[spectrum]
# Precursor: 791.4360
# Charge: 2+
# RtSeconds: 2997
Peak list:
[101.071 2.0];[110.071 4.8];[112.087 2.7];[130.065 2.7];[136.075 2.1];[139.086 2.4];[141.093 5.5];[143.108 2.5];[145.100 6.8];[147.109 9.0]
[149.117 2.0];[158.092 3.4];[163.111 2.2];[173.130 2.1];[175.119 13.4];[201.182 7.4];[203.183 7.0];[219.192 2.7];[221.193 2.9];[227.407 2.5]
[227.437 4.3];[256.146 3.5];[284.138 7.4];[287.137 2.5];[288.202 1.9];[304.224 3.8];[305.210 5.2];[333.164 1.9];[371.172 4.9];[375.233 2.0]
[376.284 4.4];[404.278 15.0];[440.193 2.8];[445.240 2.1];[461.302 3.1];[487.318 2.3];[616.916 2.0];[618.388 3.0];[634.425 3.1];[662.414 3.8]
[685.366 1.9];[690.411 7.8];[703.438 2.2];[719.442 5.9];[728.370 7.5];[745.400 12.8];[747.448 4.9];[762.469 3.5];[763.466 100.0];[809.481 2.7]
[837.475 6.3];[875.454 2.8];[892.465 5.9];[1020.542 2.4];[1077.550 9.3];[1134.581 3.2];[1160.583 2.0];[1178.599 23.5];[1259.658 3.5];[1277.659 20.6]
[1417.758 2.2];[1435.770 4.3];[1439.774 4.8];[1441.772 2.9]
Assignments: 175.12 (y1), 288.20 (y2), 375.23 (y3), 745.40 (y6), 892.47 (y7), 1020.54 (y8), 1077.55 (y9), 1178.60 (y10), 404.28 (b1), 690.41 (b4), 837.48 (b5), 158.09 (y1-NH3), 445.24 (y4-NH3), 728.37 (y6-NH3), 875.45 (y7-NH3), 1160.58 (y10-H2O), 487.32 (b2-H2O), 1277.66 (b9-NH3), 376.28 (a1), 662.41 (a4), 809.48 (a5), 287.14 (TGQ internal), 371.17 (PWS internal), 101.07 (immonium Q), 112.09 (immonium R-NH3), 305.21 (intact tag)
Match: (itraq8)-VTGQFPWSSLR (confidence 0.99)
Modifications: an iTRAQ 8-plex tag on the N-terminus | Molecular formula: C66[13C]7H112N19[15N]O19 | Mass error: -2.7 ppm | Explained intensity: 41% | Bonds covered: 8 of 10 | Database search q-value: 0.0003 | Precursor neutral mass: 1580.857 Da

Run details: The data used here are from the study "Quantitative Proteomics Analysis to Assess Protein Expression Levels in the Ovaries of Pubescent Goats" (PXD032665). Organism(s): Capra hircus. Recorded for this sample: strain: Anhui white goat; material: ovary; itraq mix: prepubertal and pubertal ovaries. Peptides were generated by digestion with trypsin. For these measurements the instrument was Q Exactive HF.